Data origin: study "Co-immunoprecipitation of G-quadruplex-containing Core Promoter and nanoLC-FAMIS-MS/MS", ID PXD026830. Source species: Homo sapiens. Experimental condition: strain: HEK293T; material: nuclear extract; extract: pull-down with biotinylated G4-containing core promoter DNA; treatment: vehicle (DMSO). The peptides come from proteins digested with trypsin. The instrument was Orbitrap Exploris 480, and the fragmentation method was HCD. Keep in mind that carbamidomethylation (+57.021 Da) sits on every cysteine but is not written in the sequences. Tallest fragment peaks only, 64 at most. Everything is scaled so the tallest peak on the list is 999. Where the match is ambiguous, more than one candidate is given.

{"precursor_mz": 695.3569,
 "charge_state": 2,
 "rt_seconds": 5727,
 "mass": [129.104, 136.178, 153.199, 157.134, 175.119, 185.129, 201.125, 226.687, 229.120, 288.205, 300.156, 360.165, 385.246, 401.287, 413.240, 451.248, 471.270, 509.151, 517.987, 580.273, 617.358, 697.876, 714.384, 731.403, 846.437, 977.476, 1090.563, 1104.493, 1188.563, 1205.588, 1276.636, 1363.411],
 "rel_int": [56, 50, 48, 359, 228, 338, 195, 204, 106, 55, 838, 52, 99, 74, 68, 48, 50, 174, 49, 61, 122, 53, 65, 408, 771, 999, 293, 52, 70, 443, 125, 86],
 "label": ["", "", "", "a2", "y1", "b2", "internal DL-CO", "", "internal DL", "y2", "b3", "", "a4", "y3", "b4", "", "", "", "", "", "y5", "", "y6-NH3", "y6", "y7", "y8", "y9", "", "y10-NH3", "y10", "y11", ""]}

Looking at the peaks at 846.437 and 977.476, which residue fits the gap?
The distance between the peaks is 131.039, which fits the residue mass of methionine (M), 131.040.

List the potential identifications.
  LADLMDNSELIR | 99%

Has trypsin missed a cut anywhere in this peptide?
No.

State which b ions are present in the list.
b2, b3 and b4.

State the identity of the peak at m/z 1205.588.
m/z 1205.588 is labelled y10, which refers to the last 10 residues (DLMDNSELIR), charge 1+.

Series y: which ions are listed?
y1, y2, y3, y5, y6, y7, y8, y9, y10 and y11.